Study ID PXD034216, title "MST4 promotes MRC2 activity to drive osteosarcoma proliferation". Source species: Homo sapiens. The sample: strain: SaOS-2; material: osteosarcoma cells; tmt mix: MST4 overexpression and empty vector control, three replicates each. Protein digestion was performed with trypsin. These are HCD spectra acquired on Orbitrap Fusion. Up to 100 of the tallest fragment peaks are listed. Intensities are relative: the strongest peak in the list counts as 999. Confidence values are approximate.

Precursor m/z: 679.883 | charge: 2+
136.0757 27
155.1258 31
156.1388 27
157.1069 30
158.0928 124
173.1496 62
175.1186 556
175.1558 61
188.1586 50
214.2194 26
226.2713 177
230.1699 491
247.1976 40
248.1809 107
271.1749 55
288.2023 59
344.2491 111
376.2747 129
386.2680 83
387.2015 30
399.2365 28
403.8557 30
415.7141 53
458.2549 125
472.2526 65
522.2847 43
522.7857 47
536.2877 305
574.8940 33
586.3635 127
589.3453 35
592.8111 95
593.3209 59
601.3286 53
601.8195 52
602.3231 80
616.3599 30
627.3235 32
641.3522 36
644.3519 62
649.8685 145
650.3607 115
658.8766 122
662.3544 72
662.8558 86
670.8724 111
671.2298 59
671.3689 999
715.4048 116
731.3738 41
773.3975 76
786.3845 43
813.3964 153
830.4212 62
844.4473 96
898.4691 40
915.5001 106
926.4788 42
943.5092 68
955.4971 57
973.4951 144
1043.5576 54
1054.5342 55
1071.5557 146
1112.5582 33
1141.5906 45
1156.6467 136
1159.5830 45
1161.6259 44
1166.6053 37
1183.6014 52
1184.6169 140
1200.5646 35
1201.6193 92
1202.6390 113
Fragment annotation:
y1-H2O: 157.1069
y1-NH3: 158.0928
y1: 175.1186
cleaved tag: 230.1699
y2-NH3: 271.1749
y2: 288.2023
b1: 386.2680
b4^2+: 387.2015
y3-NH3: 399.2365
b5^2+: 415.7141
b6^2+: 472.2526
b7^2+: 536.2877
y5: 586.3635
a3: 616.3599
b3-NH3: 627.3235
b3: 644.3519
prec-H2O^2+: 670.8724
prec-NH3^2+: 671.3689
y6: 715.4048
b4: 773.3975
b5-NH3: 813.3964
b5: 830.4212
y7: 844.4473
a6: 915.5001
b6-NH3: 926.4788
b6: 943.5092
y8-H2O: 955.4971
y8: 973.4951
a7: 1043.5576
b7-NH3: 1054.5342
b7: 1071.5557
Match: (+229.16)-REEEGLQLR
P(correct): 50%
Competing matches: (+229.16)-REEEGIQLR, probability 50%
Mass alone cannot separate the I and L versions.